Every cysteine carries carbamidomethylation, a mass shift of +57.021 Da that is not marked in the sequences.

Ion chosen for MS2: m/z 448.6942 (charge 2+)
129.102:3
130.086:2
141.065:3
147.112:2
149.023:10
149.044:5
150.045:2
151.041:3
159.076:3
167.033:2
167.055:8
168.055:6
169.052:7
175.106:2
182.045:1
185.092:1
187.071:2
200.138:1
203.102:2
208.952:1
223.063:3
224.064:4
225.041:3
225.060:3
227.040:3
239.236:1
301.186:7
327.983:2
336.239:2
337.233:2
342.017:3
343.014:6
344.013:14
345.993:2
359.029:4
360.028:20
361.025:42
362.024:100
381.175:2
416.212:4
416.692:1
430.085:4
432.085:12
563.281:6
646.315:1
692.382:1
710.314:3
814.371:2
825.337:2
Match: ADM[Oxidation]FN[Deamidated]GPK
Chance of being right: 0.90
Chemical formula: C38H57N9O14S; Precursor mass error: -0.8 ppm; Intensity explained: 11%; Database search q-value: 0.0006; Neutral mass: 895.374 Da
Peak labels: 301.186 is y(3); 563.281 is y(5); 416.212 is y(4); 159.076 is a(2); 710.314 is y(6); 129.102 is y(1)-H2O; 130.086 is y(1)-NH3; 147.112 is y(1); 825.337 is y(7); 187.071 is b(2); 416.692 is precursor-CH4SO++; 646.315 is y(6)-CH4SO

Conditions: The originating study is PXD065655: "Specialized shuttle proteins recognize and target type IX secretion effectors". Sample from Flavobacterium johnsoniae. Experimental condition: strain: CJ1827 (streptomycin-resistant derivative of ATCC 17061); material: cell lysate; medium: Casitone Yeast Extract (CYE); extract: anti-GFP co-immunoprecipitation after DSSO cross-linking. The proteins underwent trypsin digestion. Spectrometer: Q Exactive Plus. Peaks come from MaxQuant's processed lists, in which most multiply charged fragments are given as 1+.